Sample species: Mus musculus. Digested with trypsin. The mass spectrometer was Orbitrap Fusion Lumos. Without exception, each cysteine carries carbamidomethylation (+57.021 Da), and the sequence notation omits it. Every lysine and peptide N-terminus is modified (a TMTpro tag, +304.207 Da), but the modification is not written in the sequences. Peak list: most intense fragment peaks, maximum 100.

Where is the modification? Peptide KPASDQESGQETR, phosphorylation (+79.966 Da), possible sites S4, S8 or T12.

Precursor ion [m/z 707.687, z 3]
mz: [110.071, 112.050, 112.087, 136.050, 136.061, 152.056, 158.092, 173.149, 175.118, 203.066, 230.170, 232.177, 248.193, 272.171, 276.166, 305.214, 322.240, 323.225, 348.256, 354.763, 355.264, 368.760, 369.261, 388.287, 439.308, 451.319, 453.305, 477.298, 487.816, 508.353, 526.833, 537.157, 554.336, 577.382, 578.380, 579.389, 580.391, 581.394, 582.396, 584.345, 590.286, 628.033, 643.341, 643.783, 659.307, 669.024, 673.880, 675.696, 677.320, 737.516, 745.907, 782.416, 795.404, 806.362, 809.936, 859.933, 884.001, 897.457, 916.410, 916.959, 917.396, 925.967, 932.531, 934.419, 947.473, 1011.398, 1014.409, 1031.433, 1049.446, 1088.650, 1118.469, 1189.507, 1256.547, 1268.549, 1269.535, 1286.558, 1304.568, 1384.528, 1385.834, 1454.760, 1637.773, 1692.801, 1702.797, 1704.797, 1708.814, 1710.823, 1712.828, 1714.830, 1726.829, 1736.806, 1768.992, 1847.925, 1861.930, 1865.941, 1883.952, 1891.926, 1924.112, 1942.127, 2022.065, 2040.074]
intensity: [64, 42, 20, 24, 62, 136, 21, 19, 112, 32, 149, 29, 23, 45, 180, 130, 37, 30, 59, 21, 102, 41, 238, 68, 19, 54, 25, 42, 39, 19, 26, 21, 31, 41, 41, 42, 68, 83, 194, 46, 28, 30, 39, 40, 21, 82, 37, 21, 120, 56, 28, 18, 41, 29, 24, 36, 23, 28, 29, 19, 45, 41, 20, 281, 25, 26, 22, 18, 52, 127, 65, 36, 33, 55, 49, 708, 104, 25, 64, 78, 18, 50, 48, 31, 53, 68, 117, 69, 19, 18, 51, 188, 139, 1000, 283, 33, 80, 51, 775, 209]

The modification is assigned to S4: KPAS[+79.9663]DQESGQETR. S4 fits y6 at 677.320, y8 at 934.419 and y9 at 1049.446; the alternative, S8, fails to. Judged by y2 at 276.166, y6 at 677.320 and y8 at 934.419, the fit is to S4 and not to T12.

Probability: 99%
Assigned peaks: immonium R-NH3 112.087, y1-NH3 158.092, y1 175.118, y2 276.166, tag ion 305.214, b1^2 369.261, b3^2 453.305, b4-H3PO4^2 487.816, y5 590.286, y12-H3PO4^2 643.783, y6-H2O 659.307, b7-H3PO4^2 673.880, y6 677.320, b1 737.516, b9-H3PO4^2 745.907, y7 806.362, b10-H3PO4^2 809.936, y8-H2O 916.410, y8-NH3 917.396, y8 934.419, y9-H2O 1031.433, y9 1049.446, y10-H3PO4 1118.469, y11-H3PO4 1189.507, y12-H3PO4 1286.558, y12 1384.528